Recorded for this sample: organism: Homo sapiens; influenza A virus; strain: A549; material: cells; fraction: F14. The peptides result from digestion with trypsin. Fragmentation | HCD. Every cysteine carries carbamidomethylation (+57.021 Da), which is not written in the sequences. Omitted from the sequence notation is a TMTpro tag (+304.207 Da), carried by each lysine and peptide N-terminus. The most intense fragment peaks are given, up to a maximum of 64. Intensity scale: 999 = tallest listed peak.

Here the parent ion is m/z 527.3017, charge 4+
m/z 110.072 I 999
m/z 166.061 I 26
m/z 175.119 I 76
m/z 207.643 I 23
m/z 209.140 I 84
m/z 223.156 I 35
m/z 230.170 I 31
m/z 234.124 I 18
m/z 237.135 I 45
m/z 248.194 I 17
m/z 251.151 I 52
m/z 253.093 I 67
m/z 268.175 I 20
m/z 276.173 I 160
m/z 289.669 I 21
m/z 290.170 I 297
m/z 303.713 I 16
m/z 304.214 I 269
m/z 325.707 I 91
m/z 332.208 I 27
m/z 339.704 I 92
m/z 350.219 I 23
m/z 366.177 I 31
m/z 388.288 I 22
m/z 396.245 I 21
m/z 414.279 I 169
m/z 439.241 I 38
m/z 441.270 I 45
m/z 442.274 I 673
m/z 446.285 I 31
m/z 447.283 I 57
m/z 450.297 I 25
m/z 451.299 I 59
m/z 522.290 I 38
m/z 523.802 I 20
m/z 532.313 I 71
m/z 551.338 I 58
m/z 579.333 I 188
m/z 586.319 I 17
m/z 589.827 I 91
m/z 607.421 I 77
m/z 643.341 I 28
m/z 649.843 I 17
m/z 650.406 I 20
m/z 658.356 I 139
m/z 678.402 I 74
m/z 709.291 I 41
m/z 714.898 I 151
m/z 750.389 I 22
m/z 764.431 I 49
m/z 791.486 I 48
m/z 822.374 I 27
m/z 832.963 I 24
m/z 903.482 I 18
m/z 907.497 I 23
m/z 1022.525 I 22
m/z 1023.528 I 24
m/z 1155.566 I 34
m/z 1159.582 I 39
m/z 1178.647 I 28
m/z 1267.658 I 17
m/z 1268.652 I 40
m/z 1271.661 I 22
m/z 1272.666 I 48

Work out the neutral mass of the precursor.
Take the m/z, subtract 1.00728, multiply what remains by 4, and you get 2105.178 Da.

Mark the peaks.
175.119 y1 +R; 607.421 y2 +K; 304.214 y2^2+; 532.313 y6^2+; 1178.647 y7 +D; 589.827 y7^2+; 658.356 y8^2+ +H; 439.241 y8^3+; 714.898 y9^2+ +L; 764.431 y10^2+ +V; 832.963 y11^2+ +H; 442.274 b1 +H; 579.333 b2 +H; 290.170 b2^2+; 678.402 b3 +V; 339.704 b3^2+; 791.486 b4 +L; 396.245 b4^2+; 522.290 b6^2+ +HD; 586.319 b7^2+ +Q; 643.341 b8^2+ +N; 750.389 b10^2+ +VD; 523.802 y6-NH3^2+; 649.843 y8-NH3^2+; 1267.658 b8-H2O; 1268.652 b8-NH3; 414.279 a1; 551.338 a2; 650.406 a3; 209.140 HV-CO internal; 223.156 LH-CO internal; 237.135 HV internal; 251.151 LH internal; 253.093 HD internal; 350.219 HVL internal; 366.177 LHD internal; 110.072 H immonium

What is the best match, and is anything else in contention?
{"HHVLHDQNVDKR": "high"}

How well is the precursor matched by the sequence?
Theoretical m/z = 527.3008, thus error = +1.8 ppm.